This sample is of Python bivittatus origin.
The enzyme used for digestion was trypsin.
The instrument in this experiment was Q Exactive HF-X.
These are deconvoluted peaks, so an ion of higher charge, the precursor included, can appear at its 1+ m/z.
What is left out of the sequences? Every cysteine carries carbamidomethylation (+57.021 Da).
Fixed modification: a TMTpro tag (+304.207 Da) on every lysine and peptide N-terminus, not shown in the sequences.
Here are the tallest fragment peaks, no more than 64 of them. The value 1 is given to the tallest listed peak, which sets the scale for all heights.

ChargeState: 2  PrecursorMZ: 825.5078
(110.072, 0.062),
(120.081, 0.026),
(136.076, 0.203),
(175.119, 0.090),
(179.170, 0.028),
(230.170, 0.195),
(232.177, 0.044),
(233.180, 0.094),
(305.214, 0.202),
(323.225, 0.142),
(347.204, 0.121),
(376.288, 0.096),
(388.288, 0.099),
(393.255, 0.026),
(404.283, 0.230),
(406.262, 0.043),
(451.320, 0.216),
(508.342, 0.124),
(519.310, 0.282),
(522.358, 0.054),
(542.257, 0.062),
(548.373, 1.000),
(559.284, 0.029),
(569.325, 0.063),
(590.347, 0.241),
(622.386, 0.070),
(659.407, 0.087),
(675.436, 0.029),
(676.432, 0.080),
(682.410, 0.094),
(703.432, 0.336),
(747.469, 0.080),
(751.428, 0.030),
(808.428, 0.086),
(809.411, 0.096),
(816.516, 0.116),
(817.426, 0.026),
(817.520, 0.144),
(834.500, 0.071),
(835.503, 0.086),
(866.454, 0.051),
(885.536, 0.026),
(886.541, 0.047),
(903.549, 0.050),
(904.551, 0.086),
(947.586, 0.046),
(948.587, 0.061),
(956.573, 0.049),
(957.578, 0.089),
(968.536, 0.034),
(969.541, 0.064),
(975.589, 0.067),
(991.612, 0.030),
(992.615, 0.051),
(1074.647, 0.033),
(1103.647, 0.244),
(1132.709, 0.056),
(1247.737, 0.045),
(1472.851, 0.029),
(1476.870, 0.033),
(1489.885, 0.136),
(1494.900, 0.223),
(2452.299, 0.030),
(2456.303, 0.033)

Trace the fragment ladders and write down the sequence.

Precursor m/z 825.5078 at 2+ works out to 1649.001 Da neutral mass.

y series, reading in from the C-terminus, initial value water plus a proton (19.018):
y1 451.320: +432.302 = K(+304.21)
y2 548.373: +97.053 = P
y3 676.432: +128.059 = Q
y4 747.469: +71.037 = A
y5 834.500: +87.031 = S
y6 947.586: +113.086 = L/I
Whole peptide (MH+) minus the last y ion: 702.42 = a stretch of undetermined residues

Reading the b ions from the N-terminus, with a proton (1.007) as the start:
b1 404.283: +403.276 = V with the terminal +304.21
b2 519.310: +115.027 = D
b3 590.347: +71.037 = A
b4 703.432: +113.085 = L/I
b5 816.516: +113.084 = L/I
b6 903.549: +87.033 = S

The matched sequence, VDALLSAQPK, has a theoretical mass of 1649.001 Da. The ladders do not distinguish L from I.

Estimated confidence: 99%
Peak identities: 548.373 (y2+) | 703.432 (b4+) | 519.310 (b2+) | 590.347 (b3+) | 404.283 (b1+) | 451.320 (y1+) | 305.214 (cleaved tag) | 816.516 (b5+) | 376.288 (a1+) | 659.407 (y3-NH3+) | 747.469 (y4+) | 676.432 (y3+) | 834.500 (y5+) | 903.549 (b6+) | 956.573 (b7-H2O+) | 947.586 (y6+) | 675.436 (a4+) | 885.536 (b6-H2O+)